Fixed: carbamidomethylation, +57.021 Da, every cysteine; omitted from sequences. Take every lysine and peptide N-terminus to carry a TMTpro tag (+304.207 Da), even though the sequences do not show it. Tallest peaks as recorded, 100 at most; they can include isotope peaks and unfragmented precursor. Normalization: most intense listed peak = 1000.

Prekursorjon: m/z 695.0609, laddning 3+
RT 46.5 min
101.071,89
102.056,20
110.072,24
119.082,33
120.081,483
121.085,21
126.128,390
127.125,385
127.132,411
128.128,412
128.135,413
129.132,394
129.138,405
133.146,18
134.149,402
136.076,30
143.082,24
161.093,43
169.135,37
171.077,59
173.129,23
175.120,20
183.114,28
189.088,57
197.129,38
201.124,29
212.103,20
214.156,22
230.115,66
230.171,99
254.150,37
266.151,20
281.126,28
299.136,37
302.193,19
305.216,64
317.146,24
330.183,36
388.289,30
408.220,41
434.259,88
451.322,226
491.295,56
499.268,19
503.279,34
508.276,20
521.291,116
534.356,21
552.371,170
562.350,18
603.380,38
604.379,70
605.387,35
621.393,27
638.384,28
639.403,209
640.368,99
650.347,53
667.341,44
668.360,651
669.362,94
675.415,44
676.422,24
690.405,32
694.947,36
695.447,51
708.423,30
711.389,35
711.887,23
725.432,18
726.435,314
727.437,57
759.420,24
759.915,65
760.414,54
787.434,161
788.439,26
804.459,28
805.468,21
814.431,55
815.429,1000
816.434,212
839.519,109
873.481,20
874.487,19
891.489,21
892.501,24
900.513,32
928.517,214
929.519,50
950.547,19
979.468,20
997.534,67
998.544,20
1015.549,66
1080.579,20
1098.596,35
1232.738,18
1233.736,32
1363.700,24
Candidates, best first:
* ESFFISTQLSSTK, 0.99
Mods: only the fixed ones; Elemental formula: C82[13C]14H153N17[15N]4O29; Theoretical neutral mass: 2082.1494 Da; Precursor error: +5.5 ppm; Bonds covered: 11 of 12; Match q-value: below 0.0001; Protein match: Dedicator of cytokinesis protein 3 (Dock3, Q8CIQ7); Residues: 589-601
Matched peaks: 101.071 Q immonium; 102.056 E immonium; 120.081 F immonium; 121.085 F immonium 13C; 126.128 reporter; 127.125 reporter; 127.132 reporter; 128.128 reporter; 128.135 reporter; 129.132 reporter; 129.138 reporter; 133.146 reporter; 134.149 reporter; 161.093 internal ST-CO; 171.077 internal ST-H2O; 173.129 internal IS-CO; 183.114 internal IS-H2O; 189.088 internal ST; 201.124 internal IS; 212.103 internal TQ-H2O; 230.115 internal TQ; 299.136 internal STQ-H2O; 305.216 cleaved tag; 317.146 internal STQ; 434.259 b(1); 451.322 y(1); 503.279 b(2)-H2O; 521.291 b(2); 534.356 y(2)-H2O; 552.371 y(2); 621.393 y(3)-H2O; 639.403 y(3); 640.368 a(3); 650.347 b(3)-H2O; 668.360 b(3); 669.362 b(3) 13C; 708.423 y(4)-H2O; 726.435 y(4); 727.437 y(4) 13C; 787.434 a(4); 788.439 a(4) 13C; 815.429 b(4); 816.434 b(4) 13C; 839.519 y(5); 928.517 b(5); 929.519 b(5) 13C; 950.547 y(6)-NH3; 997.534 b(6)-H2O; 998.544 b(6)-H2O 13C; 1015.549 b(6)

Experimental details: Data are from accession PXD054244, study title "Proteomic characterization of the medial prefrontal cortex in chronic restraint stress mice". The material is from Mus musculus. Recorded for this sample: material: medial prefrontal cortex. The protease here was trypsin. MS instrument: Orbitrap Fusion Lumos.